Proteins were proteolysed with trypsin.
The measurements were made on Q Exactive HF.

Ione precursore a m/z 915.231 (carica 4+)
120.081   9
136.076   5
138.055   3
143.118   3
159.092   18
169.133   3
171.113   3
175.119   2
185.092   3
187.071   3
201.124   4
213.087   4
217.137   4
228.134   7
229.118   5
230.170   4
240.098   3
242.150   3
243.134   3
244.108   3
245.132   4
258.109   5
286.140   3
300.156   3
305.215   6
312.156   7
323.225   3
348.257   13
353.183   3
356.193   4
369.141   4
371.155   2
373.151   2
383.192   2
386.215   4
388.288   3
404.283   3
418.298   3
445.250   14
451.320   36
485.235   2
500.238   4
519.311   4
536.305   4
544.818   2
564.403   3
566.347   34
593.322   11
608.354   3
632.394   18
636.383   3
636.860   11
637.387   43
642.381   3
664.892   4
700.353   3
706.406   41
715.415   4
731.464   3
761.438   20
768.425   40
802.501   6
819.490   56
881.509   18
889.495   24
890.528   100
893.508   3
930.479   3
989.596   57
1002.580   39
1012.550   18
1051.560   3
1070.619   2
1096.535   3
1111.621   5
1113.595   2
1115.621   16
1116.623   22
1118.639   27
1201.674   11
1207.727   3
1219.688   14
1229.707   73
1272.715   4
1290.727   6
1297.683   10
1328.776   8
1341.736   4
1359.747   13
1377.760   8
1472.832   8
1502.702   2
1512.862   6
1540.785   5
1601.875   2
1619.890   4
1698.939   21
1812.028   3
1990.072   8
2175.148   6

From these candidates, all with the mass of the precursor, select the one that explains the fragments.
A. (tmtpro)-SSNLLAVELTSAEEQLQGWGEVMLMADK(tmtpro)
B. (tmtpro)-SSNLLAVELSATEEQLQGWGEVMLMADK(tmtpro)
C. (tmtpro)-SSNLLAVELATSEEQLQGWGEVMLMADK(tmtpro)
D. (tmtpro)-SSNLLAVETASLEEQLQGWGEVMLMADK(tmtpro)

Option D: (tmtpro)-SSNLLAVETASLEEQLQGWGEVMLMADK(tmtpro). Matched b and y ion counts: 18 for A, 18 for B, 18 for C and 21 for D.

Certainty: almost certain, 99%
Peaks accounted for:
  451.32 y1
  566.35 y2
  637.39 y3
  768.43 y4
  881.51 y5
  1012.55 y6
  1111.62 y7
  1297.68 y9
  1540.79 y11
  593.32 b3
  706.41 b4
  819.49 b5
  890.53 b6
  989.60 b7
  1118.64 b8
  1219.69 b9
  1290.73 b10
  1377.76 b11
  1619.89 b13
  1990.07 b16
  2175.15 b18
  1201.67 b9-H2O
  1272.72 b10-H2O
  1359.75 b11-H2O
  1472.83 b12-H2O
  1601.88 b13-H2O
  143.12 internal-AV-CO
  171.11 internal-AV
  187.07 internal-GE
  201.12 internal-SL
  217.14 internal-ML-CO
  228.13 internal-NL
  229.12 internal-VE
  240.10 internal-EQ-H2O
  242.15 internal-QL
  243.13 internal-LE
  244.11 internal-GW
  245.13 internal-ML
  258.11 internal-EQ
  286.14 internal-GEV
  300.16 internal-AVE
  373.15 internal-WGE
  500.24 internal-LEEQ
  159.09 Imm-W
  305.22 cleaved tag